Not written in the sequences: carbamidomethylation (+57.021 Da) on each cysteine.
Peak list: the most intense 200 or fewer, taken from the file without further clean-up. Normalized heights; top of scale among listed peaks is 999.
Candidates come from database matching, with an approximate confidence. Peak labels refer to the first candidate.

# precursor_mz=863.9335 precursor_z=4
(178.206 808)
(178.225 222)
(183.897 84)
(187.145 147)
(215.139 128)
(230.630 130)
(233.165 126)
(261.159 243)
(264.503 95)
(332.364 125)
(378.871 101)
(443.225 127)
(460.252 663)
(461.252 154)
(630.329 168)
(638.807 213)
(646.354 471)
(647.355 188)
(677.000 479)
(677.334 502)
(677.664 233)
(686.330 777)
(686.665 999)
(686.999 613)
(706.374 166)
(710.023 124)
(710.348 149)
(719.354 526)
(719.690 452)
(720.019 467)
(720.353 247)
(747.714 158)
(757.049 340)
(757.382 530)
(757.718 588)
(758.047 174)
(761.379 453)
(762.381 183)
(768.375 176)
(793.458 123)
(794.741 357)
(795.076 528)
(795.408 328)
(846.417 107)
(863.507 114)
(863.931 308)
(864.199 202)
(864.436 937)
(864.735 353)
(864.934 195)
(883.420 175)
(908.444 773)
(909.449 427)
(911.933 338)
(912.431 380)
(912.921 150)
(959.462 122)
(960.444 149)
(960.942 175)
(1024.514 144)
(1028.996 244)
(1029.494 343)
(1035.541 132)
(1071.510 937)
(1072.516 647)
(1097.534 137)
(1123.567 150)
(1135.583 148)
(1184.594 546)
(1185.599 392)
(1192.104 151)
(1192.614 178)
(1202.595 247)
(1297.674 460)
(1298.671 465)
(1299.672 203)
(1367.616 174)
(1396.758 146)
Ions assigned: a2 at 187.15; b2 at 215.14; y4++ at 230.63; y4-NH3 at 443.23; y4 at 460.25; y4 isotope at 461.25; b11++ at 630.33; y6 at 646.35; y6 isotope at 647.36; b18+++ at 686.33; b18+++ isotope at 686.67; b18+++ 2nd isotope at 687.00; b19+++ at 719.35; b19+++ isotope at 719.69; b19+++ 2nd isotope at 720.02; b19+++ 3rd isotope at 720.35; b20+++ at 757.05; b20+++ isotope at 757.38; b20+++ 2nd isotope at 757.72; b20+++ 3rd isotope at 758.05; y7 at 761.38; y7 isotope at 762.38; b13++ at 768.38; b21+++ at 794.74; b21+++ isotope at 795.08; b21+++ 2nd isotope at 795.41; parent++++ at 863.93; b15++ at 883.42; y8 at 908.44; y8 isotope at 909.45; b16++ at 911.93; b16++ isotope at 912.43; b17++ at 960.44; b17++ isotope at 960.94; b18++ at 1029.00; b18++ isotope at 1029.49; b9 at 1035.54; y9 at 1071.51; y9 isotope at 1072.52; y19++ at 1097.53; y10 at 1184.59; y10 isotope at 1185.60; y11 at 1297.67; y11 isotope at 1298.67; y11 2nd isotope at 1299.67; y12 at 1396.76
Proposed sequence: LTSLSDRYVSHFETEGPHVLLYFDSVPTSR (0.99)
Modifications: none | Chemical formula: C156H234N40O49 | Monoisotopic mass: 3451.7048 Da | Error: +0.0 ppm | Cleavages seen: 15 of 29 | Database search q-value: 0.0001 | Precursor neutral mass: 3451.705 Da

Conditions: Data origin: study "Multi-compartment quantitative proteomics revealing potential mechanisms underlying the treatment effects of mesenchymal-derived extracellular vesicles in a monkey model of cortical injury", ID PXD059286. The sample comes from Macaca mulatta. Experimental condition: material: depleted plasma; health: cortical injury of primary motor cortex; time: 14 days after injury (before second infusion). Proteolytic enzyme: trypsin. Tandem mass spectra were obtained on Orbitrap Fusion Lumos by means of HCD fragmentation.